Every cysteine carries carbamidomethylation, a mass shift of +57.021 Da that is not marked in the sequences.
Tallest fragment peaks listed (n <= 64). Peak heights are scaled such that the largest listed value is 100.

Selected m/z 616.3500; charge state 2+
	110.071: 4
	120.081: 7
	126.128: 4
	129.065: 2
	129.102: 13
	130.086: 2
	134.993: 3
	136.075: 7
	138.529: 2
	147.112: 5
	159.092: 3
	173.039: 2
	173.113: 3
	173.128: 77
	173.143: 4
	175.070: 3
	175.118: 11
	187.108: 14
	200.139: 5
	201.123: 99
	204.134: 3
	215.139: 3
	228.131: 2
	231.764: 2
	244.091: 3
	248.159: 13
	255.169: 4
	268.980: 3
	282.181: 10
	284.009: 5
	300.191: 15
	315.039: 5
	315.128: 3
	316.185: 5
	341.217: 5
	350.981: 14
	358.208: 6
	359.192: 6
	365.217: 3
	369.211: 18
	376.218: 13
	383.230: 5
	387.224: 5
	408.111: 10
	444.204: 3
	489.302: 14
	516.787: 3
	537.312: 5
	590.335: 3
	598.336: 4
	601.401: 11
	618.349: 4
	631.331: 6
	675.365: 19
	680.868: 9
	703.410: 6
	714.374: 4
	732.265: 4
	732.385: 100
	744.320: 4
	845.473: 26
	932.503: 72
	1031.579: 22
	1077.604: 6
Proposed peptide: SLVSLGGEIQTK
Confidence: very strong
Formula: C53H94N14O19
Monoisotopic mass: 1230.6820 Da
Matched intensity: 74%
Cleavages seen: 10 of 11
Protein: Zinc finger protein with KRAB and SCAN domains 4 (ZKSCAN4, Q969J2)
Protein positions: 255-266
Species: Homo sapiens
Peak annotations: y1-H2O 129.102; y1-NH3 130.086; y1 147.112; a2 173.128; VS internal 187.108; b2 201.123; GGE internal 244.091; y2 248.159; b3-H2O 282.181; b3 300.191; y3-H2O 358.208; y3-NH3 359.192; b4-H2O 369.211; y3 376.218; b4 387.224; y4 489.302; y5 618.349; y6 675.365; y7-H2O 714.374; y7 732.385; y8 845.473; y9 932.503; y10 1031.579

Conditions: The sample comes from Homo sapiens. Fragmentation | HCD.